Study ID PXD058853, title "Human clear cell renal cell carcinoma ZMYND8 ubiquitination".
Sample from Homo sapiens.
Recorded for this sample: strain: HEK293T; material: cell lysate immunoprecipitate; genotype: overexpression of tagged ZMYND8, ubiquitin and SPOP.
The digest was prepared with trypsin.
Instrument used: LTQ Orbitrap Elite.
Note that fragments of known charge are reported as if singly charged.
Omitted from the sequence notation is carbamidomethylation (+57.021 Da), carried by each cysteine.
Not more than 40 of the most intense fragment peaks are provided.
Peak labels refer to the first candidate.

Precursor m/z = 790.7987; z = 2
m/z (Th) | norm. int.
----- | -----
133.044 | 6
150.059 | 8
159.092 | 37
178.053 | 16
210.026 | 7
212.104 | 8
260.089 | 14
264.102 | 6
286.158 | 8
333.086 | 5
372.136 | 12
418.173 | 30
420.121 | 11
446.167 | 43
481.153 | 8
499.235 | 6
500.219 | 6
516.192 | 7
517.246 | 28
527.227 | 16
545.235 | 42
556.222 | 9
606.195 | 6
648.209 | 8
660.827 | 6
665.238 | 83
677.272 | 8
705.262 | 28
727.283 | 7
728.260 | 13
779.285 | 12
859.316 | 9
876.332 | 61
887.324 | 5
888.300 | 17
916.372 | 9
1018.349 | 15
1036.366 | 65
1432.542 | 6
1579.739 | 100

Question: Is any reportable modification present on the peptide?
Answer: No, none to report.

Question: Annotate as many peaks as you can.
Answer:
150.06: y1 +M
264.10: y2 +N
481.15: y4 +CG
665.24: y6 +PS
779.29: y7 +N
876.33: y8 +P
1036.37: y9 +C
260.09: b3 +SGD
446.17: b4 +W
545.24: b5 +V
705.26: b6 +C
916.37: b8 +PN
648.21: y6-17
859.32: y8-17
1018.35: y9-18
527.23: b5-18
418.17: a4
677.27: a6
212.10: internal PN
286.16: internal WV
372.14: internal CPN
556.22: internal PNPSC
133.04: Imm-C(cam)
159.09: Imm-W

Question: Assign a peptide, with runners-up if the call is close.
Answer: SGDWVCPNPSCGNM, 0.99